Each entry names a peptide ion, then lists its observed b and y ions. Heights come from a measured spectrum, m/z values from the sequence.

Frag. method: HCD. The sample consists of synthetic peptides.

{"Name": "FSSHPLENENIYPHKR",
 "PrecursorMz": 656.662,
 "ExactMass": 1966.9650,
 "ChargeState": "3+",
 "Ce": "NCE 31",
 "peaks": [[175.1190, 14, "y_1"], [220.6400, 7, "y_3++"], [235.1077, 2, "b_2"], [269.1664, 18, "y_4++"], [303.2139, 3, "y_2"], [350.6981, 12, "y_5++"], [440.2728, 9, "y_3"], [459.1987, 13, "b_4"], [521.2354, 12, "b_9++"], [537.3256, 100, "y_4"], [578.2569, 15, "b_10++"], [650.3256, 3, "y_10++"], [669.3355, 3, "b_6"], [700.3889, 58, "y_5"], [706.8677, 4, "y_11++"], [755.3940, 52, "y_12++"], [798.3781, 7, "b_7"], [813.4730, 11, "y_6"], [823.9235, 3, "y_13++"], [910.9556, 3, "y_15++"], [912.4210, 9, "b_8"], [927.5159, 9, "y_7"], [1041.4636, 17, "b_9"], [1155.5065, 25, "b_10"], [1170.6014, 3, "y_9"], [1268.5906, 9, "b_11"]]}

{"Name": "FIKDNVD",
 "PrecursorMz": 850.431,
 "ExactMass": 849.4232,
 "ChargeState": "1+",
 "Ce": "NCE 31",
 "peaks": [[261.1598, 15, "b_2"], [504.2816, 47, "b_4"], [590.2780, 100, "y_5"], [618.3246, 38, "b_5"], [717.3930, 45, "b_6"]]}

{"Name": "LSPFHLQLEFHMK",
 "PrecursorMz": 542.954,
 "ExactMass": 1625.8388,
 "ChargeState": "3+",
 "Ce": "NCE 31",
 "peaks": [[147.1128, 17, "y_1"], [201.1234, 60, "b_2"], [278.1533, 26, "y_2"], [298.1761, 7, "b_3"], [402.7073, 2, "y_6++"], [415.2122, 15, "y_3"], [445.2445, 2, "b_4"], [523.2786, 5, "y_8++"], [562.2806, 28, "y_4"], [582.3035, 9, "b_5"], [591.8080, 75, "y_9++"], [665.3423, 28, "y_10++"], [691.3232, 19, "y_5"], [713.8687, 100, "y_11++"], [757.3846, 44, "y_12++"], [804.4073, 24, "y_6"], [823.4461, 3, "b_7"], [932.4658, 30, "y_7"], [1045.5499, 32, "y_8"], [1182.6088, 11, "y_9"], [1329.6772, 2, "y_10"]]}

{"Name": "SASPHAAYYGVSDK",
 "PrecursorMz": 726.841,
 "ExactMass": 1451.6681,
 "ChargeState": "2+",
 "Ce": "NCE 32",
 "peaks": [[147.1128, 29, "y_1"], [159.0764, 26, "b_2"], [246.1084, 10, "b_3"], [262.1397, 27, "y_2"], [343.1612, 13, "b_4"], [349.1718, 58, "y_3"], [393.1825, 4, "b_8++"], [448.2402, 7, "y_4"], [480.2201, 21, "b_5"], [487.2349, 5, "y_9++"], [505.2617, 31, "y_5"], [551.2573, 20, "b_6"], [555.7643, 92, "y_10++"], [596.2751, 3, "b_12++"], [604.2908, 90, "y_11++"], [622.2944, 21, "b_7"], [647.8068, 16, "y_12++"], [668.3250, 28, "y_6"], [683.3253, 2, "y_13++"], [785.3577, 16, "b_8"], [831.3883, 29, "y_7"], [902.4254, 62, "y_8"], [948.4210, 7, "b_9"], [973.4625, 100, "y_9"], [1005.4424, 26, "b_10"], [1104.5109, 11, "b_11"], [1110.5215, 30, "y_10"], [1191.5430, 3, "b_12"], [1207.5742, 23, "y_11"], [1294.6062, 4, "y_12"], [1306.5698, 6, "b_13"]]}

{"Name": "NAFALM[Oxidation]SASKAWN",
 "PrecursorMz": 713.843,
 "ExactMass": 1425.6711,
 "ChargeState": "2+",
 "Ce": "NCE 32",
 "peaks": [[133.0608, 39, "y_1"], [186.0873, 51, "b_2"], [319.1401, 18, "y_2"], [333.1557, 100, "b_3"], [404.1928, 41, "b_4"], [455.7080, 6, "y_8++"], [512.2501, 11, "y_9++"], [517.2769, 8, "b_5"], [518.2722, 17, "y_4"], [519.2579, 6, "b_10++"], [605.3042, 21, "y_5"], [647.8161, 3, "b_12++"], [664.3123, 7, "b_6"], [676.3413, 16, "y_6"], [763.3734, 35, "y_7"], [822.3815, 4, "b_8"], [909.4135, 3, "b_9"], [910.4088, 37, "y_8"], [1023.4928, 21, "y_9"], [1037.5084, 3, "b_10"], [1094.5299, 18, "y_10"], [1108.5455, 34, "b_11"], [1241.5983, 5, "y_11"]]}